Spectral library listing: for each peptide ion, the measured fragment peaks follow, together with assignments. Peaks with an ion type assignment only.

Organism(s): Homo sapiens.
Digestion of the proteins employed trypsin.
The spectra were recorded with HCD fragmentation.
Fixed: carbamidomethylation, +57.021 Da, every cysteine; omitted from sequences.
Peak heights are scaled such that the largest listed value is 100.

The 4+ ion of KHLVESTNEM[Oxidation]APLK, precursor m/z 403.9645
[110.071:10] [imm H]
[129.102:80] [y1-H2O]
[130.086:38] [y1-NH3]
[147.112:74] [y1]
[169.097:14] [internal-AP]
[171.076:13] [internal-ST-H2O]
[179.129:11] [y3++]
[183.149:32] [internal-PL-CO]
[189.087:11] [internal-ST]
[211.143:11] [internal-PL]
[249.134:37] [b2-NH3]
[260.195:27] [y2]
[266.161:11] [b2]
[304.182:10] [b5++]
[357.248:100] [y3]
[362.218:12] [b3-NH3]
[379.244:27] [b3]
[428.285:89] [y4]
[446.237:14] [b8-H2O++]
[455.240:33] [b8++]
[478.314:23] [b4]
[511.252:14] [b9-NH3++]
[519.763:10] [b9++]
[575.322:36] [y5]
[704.366:9] [y6]
How sure: 99%

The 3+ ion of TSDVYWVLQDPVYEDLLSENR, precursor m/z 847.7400
[175.119:61] [y1]
[197.129:19] [internal-PV]
[201.124:15] [internal-LS]
[242.149:19] [internal-LQ]
[272.134:16] [y2-NH3]
[289.162:50] [y2]
[304.114:46] [b3]
[312.157:14] [internal-DPV]
[350.150:20] [internal-YW]
[357.177:20] [internal-LQD]
[403.183:14] [b4]
[408.139:18] [internal-YED]
[449.218:40] [internal-VYW]
[505.241:87] [y4]
[604.259:24] [internal-PVYED]
[618.321:100] [y5]
[731.401:53] [y6]
[752.328:16] [b6]
[851.400:19] [b7]
[975.477:73] [y8]
[1120.525:16] [y9-H2O]
[1138.536:98] [y9]
[1334.658:64] [y11]
How sure: 99%